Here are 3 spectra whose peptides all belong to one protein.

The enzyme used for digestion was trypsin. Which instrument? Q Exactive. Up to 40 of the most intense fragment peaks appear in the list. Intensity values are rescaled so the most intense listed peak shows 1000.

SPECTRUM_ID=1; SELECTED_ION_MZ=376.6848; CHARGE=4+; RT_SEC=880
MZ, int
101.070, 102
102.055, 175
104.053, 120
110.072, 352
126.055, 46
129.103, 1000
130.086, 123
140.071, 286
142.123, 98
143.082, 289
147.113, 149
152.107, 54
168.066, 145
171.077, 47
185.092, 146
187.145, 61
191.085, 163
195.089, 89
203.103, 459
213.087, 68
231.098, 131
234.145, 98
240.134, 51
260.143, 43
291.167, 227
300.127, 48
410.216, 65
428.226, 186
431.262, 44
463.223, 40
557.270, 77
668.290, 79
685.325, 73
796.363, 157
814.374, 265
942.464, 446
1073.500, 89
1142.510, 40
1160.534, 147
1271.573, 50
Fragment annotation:
- 147.113: y1
- 234.145: y2
- 291.167: y3
- 428.226: y4
- 557.270: y5
- 685.325: y6
- 814.374: y7
- 942.464: y8
- 1073.500: y9
- 1160.534: y10
- 129.103: y1-H2O
- 130.086: y1-NH3
- 410.216: y4-H2O
- 796.363: y7-H2O
- 463.223: y8-NH3^2
- 1271.573: y11-H2O
- 187.145: a2
- 195.089: internal HG
- 203.103: internal TE-CO
- 213.087: internal TE-H2O
- 231.098: internal TE
- 260.143: internal MK
- 101.070: Imm-Q
- 102.055: Imm-E
- 104.053: Imm-M
- 110.072: Imm-H
Match: LTESMKEQEHGSK (99%)

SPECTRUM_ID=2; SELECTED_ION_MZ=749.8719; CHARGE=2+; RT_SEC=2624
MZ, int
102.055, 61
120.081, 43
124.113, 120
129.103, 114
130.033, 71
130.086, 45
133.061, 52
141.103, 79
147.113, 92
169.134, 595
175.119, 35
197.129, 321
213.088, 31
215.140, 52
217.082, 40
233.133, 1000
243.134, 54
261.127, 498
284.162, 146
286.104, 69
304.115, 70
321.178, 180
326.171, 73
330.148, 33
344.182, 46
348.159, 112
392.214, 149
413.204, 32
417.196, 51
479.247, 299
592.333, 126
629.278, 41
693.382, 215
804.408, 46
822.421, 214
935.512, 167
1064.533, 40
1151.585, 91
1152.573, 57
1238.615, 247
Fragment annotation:
- 147.113: y1
- 321.178: y3
- 392.214: y4
- 479.247: y5
- 592.333: y6
- 693.382: y7
- 822.421: y8
- 935.512: y9
- 1151.585: y11
- 1238.615: y12
- 261.127: b2
- 348.159: b3
- 129.103: y1-H2O
- 130.086: y1-NH3
- 804.408: y8-H2O
- 197.129: b2-CH4SO
- 284.162: b3-CH4SO
- 330.148: b3-H2O
- 233.133: a2
- 215.140: internal TL
- 217.082: internal SE
- 243.134: internal EI
- 286.104: internal SSE-H2O
- 304.115: internal SSE
- 326.171: internal IET-H2O
- 344.182: internal IET
- 417.196: internal LSSE
- 102.055: Imm-E
Match: M[+15.9949]LSSEIETLSASSK (99%)

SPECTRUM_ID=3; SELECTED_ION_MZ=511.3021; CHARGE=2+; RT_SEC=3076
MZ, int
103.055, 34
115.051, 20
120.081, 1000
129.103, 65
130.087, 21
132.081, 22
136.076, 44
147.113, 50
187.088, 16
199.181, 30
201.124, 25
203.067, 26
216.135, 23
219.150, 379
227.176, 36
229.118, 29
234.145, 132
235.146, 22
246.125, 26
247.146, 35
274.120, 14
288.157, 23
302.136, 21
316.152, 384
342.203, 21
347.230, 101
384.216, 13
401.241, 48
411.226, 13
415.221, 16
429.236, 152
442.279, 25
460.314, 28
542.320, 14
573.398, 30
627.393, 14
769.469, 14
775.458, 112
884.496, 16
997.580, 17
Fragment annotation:
- 147.113: y1
- 234.145: y2
- 347.230: y3
- 460.314: y4
- 573.398: y5
- 775.458: y7
- 247.146: b2
- 129.103: y1-H2O
- 130.087: y1-NH3
- 216.135: y2-H2O
- 219.150: a2
- 199.181: internal LL-CO
- 201.124: internal IS
- 203.067: internal SD
- 227.176: internal LL
- 229.118: internal DL
- 302.136: internal VSD
- 316.152: internal SDL
- 342.203: internal DLL
- 415.221: internal VSDL
- 429.236: internal SDLL
- 120.081: Imm-F
Match: FVSDLLISK (99%)
Likely interfering peptide: SWYVIDAAGKPLGR (3+), giving b2 274.120, y4 442.279, y6 627.393, y8 769.469, y9 884.496, y10 997.580

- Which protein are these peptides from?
  Methyl-accepting chemotaxis protein (HMPREF9195_00557, A0AA87TFQ9, Treponema medium).

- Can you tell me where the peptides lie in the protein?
  FVSDLLISK (138-146), MLSSEIETLSASSK (561-574), LTESMKEQEHGSK (597-609).

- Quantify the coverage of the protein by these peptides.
  covered=36; length=698 residues; coverage=5%